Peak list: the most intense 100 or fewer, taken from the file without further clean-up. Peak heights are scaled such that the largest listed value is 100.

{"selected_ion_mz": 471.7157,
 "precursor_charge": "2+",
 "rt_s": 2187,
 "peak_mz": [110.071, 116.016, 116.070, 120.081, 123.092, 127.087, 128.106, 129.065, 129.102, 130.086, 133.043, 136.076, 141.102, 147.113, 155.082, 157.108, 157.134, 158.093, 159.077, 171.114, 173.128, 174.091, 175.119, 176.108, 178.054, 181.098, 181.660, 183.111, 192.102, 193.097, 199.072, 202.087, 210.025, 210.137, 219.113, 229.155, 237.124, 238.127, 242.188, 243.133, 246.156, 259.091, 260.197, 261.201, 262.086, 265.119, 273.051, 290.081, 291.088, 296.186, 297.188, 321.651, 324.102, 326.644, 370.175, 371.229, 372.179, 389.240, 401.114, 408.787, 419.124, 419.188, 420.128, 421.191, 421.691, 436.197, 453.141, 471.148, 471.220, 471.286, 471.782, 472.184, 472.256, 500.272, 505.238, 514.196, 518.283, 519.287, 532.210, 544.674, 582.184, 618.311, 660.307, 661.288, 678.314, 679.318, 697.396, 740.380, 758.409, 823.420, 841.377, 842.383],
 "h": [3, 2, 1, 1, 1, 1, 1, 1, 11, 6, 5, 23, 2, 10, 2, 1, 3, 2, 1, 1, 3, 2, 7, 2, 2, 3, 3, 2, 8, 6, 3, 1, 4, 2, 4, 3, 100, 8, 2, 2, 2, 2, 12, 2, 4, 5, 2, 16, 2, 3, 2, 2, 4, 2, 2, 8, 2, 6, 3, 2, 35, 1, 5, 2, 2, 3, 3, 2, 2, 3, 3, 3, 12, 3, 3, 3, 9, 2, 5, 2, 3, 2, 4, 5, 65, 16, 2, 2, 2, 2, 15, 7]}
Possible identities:
#1 TYC(+57.02)EELK (0.99)
Calculated mass: 941.4164 Da; Cleavages seen: 6 of 6
Explained peaks:
y1	147.113
y2	260.197
y3	389.240
y4	518.283
y5	678.314
y6	841.377
y6^2	421.191
b2	265.119
y1-H2O	129.102
y1-NH3	130.086
y2-H2O	242.188
y3-H2O	371.229
y4-H2O	500.272
y5-H2O	660.307
y5-NH3	661.288
a2	237.124
EL internal	243.133
EE internal	259.091
C(+57.02)E-CO internal	262.086
C(+57.02)E internal	290.081
YC(+57.02) internal	324.102
EEL internal	372.179
C(+57.02)EE-H2O internal	401.114
C(+57.02)EE internal	419.124
C(+57.02)EEL internal	532.210
YC(+57.02)EE internal	582.184
imm C(cam)	133.043
imm Y	136.076
a2 M+1	238.127
y2 M+1	261.201
C(+57.02)EE internal M+1	420.128
y6^2 M+1	421.691
y4 M+1	519.287
y5 M+1	679.318
y6 M+1	842.383

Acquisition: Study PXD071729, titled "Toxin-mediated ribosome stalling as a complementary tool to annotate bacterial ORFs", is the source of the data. The sample analysed here came from Mycobacterium tuberculosis H37Rv. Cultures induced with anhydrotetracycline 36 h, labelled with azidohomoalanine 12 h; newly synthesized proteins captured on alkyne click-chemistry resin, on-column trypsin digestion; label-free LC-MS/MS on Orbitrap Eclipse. Enzyme used for proteolysis: trypsin. Instrument used: Orbitrap Eclipse.